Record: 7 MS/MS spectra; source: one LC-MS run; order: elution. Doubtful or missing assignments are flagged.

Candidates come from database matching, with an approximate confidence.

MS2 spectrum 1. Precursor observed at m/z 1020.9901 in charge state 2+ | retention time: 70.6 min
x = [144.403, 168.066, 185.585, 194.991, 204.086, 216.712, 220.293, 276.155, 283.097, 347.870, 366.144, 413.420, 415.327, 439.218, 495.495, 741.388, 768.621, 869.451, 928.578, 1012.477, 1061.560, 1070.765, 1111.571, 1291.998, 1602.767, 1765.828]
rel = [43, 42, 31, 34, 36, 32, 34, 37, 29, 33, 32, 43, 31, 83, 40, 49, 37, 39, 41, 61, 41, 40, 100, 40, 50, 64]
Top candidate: RAAEIAEQLESTTSDYEK
Estimated confidence: 90%
Peaks accounted for: 276.155 = y(2); 439.218 = y(3); 741.388 = b(7); 869.451 = b(8); 1012.477 = prec-NH3^2; 1111.571 = b(10); 1602.767 = b(15); 1765.828 = b(16)

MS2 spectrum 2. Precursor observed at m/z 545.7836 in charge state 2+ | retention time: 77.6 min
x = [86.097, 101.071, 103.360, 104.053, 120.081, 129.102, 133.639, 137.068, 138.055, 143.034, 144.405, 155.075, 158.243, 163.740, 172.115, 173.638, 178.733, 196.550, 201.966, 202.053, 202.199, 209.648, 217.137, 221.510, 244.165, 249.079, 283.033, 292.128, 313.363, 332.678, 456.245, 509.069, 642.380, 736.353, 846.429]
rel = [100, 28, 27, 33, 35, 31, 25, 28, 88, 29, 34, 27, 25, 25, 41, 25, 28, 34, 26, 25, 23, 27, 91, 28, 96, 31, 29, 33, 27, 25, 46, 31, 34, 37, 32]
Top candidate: MLSGFVPDPK
Estimated confidence: 90%
Peaks accounted for: 86.097 = L/I immonium; 104.053 = M immonium; 120.081 = F immonium; 129.102 = y(1)-H2O; 217.137 = a(2); 244.165 = y(2); 292.128 = internal-SGF; 456.245 = y(4); 846.429 = y(8)

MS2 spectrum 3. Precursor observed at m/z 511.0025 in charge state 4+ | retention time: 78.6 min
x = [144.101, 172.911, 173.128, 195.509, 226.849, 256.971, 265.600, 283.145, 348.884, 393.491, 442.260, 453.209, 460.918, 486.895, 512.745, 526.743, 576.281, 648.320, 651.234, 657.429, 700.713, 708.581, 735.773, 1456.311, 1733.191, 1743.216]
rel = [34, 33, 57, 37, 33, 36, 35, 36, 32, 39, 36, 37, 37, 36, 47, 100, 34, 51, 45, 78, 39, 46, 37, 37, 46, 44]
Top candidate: KFDDGRADFVLEDGTLDK
Estimated confidence: 60%
Alternatives: another sequence or form, 40%
Peaks accounted for: 453.209 = b(8)^2; 526.743 = b(9)^2; 576.281 = b(10)^2; 648.320 = y(6)

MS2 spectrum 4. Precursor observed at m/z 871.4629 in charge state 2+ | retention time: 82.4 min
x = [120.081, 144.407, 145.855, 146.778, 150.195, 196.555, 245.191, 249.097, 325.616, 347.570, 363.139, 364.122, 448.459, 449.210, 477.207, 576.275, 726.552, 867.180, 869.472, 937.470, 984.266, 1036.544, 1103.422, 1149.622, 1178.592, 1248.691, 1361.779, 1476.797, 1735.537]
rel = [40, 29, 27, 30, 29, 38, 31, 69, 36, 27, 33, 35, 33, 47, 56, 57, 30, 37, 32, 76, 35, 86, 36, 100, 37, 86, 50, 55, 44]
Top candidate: QHDIVIVGYSPLGTSR
Estimated confidence: 90%
Peaks accounted for: 249.097 = b(2)-NH3; 363.139 = b(3)-H2O; 364.122 = b(3)-NH3; 477.207 = b(4)-NH3; 576.275 = b(5)-NH3; 937.470 = y(9); 1036.544 = y(10); 1149.622 = y(11); 1248.691 = y(12); 1361.779 = y(13); 1476.797 = y(14)

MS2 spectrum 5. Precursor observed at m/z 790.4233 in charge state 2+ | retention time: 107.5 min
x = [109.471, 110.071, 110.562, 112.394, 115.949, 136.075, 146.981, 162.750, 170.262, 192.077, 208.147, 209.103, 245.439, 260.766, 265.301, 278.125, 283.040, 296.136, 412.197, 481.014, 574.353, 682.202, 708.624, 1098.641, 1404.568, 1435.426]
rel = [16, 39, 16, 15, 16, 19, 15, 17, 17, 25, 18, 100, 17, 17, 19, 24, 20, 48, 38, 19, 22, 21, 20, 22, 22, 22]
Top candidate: AHSWPWQISLQVK
Estimated confidence: 90%
Peaks accounted for: 110.071 = H immonium; 209.103 = b(2); 278.125 = b(3)-H2O; 296.136 = b(3); 412.197 = internal-PWQ; 574.353 = y(5); 1098.641 = y(9)

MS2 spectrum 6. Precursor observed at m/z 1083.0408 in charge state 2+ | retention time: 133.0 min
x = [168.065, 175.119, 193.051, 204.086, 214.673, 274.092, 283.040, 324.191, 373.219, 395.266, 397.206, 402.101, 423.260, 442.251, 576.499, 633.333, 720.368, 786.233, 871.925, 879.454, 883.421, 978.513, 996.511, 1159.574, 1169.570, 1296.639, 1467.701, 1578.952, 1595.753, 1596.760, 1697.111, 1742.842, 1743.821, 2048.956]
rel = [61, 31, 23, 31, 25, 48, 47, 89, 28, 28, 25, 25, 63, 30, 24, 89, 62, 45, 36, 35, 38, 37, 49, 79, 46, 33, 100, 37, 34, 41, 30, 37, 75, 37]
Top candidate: [Gln->pyro-Glu]-QLVVFQGNHYLYSPYPTR
Estimated confidence: 99%
Peaks accounted for: 175.119 = y(1); 324.191 = b(3); 373.219 = y(3); 395.266 = a(4); 423.260 = b(4); 633.333 = y(5); 720.368 = y(6); 871.925 = y(14)^2; 883.421 = y(7); 978.513 = y(8)-H2O; 996.511 = y(8); 1159.574 = y(9); 1169.570 = b(10); 1296.639 = y(10); 1467.701 = y(12); 1595.753 = y(13); 1596.760 = y(13) 13C; 1742.842 = y(14)

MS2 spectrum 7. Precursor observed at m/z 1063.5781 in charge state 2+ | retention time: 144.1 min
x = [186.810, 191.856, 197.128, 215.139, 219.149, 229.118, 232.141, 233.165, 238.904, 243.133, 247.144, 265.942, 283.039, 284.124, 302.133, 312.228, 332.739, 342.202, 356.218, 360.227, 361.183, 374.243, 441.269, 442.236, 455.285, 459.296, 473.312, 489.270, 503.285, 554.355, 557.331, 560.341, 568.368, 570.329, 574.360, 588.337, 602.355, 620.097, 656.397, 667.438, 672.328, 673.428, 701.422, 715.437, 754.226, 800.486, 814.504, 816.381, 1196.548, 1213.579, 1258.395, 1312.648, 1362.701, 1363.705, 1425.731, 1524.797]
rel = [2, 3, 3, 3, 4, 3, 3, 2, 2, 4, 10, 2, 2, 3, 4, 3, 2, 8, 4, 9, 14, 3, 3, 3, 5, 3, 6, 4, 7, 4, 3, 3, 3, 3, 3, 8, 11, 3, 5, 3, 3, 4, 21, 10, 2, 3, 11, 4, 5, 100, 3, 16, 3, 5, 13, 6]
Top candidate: VFILEVLVPAQTGSPVDEGR
Estimated confidence: 99%
Peaks accounted for: 197.128 = internal-VP; 215.139 = internal-LE-CO; 219.149 = a(2); 229.118 = internal-EV; 232.141 = y(2); 243.133 = internal-LE; 247.144 = b(2); 312.228 = internal-VLV; 342.202 = internal-LEV; 356.218 = internal-ILE; 360.227 = b(3); 361.183 = y(3); 374.243 = internal-FIL; 441.269 = internal-EVLV; 455.285 = internal-ILEV; 473.312 = b(4); 503.285 = internal-FILE; 574.360 = a(5); 602.355 = b(5); 672.328 = y(6); 673.428 = a(6); 701.422 = b(6); 814.504 = b(7); 816.381 = y(8); 1196.548 = y(12)-NH3; 1213.579 = y(12); 1312.648 = y(13); 1425.731 = y(14); 1524.797 = y(15)

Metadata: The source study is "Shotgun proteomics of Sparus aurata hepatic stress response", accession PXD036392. This one is from Sparus aurata. Conditions of this sample: material: liver; trial: overcrowding; time: 54 days. Proteins were subjected to digestion with trypsin. Acquisition instrument: Q Exactive.